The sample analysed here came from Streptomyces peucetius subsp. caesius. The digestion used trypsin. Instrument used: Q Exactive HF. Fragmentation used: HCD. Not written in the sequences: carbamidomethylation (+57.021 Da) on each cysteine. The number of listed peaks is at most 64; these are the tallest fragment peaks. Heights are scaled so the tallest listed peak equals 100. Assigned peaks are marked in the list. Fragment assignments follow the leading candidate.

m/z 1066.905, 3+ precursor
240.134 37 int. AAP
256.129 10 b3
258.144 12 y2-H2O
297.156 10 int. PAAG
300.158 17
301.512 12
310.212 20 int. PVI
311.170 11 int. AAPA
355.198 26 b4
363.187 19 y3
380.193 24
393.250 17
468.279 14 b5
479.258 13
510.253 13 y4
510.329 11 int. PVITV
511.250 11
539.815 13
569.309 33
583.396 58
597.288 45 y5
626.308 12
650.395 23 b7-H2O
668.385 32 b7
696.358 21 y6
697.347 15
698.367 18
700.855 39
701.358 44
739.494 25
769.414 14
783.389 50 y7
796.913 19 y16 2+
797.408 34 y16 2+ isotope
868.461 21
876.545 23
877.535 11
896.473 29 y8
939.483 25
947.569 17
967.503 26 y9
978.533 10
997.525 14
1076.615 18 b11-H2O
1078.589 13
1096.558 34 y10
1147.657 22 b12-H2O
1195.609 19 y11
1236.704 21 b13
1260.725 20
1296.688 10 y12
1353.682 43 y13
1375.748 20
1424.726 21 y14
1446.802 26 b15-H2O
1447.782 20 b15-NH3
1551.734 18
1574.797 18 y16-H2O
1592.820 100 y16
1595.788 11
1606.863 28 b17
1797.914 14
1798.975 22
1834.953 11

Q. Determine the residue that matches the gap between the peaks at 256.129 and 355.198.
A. A gap of 99.069 fits valine (V), residue mass 99.068.

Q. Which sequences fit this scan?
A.
#1 GTPVITVKPNSAAVEAAPAAGTVEALSVSFSEK, probability 99%

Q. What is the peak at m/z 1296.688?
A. m/z: 1296.688 | Ion: y12 | Description: the last 12 residues (TVEALSVSFSEK), charge 1+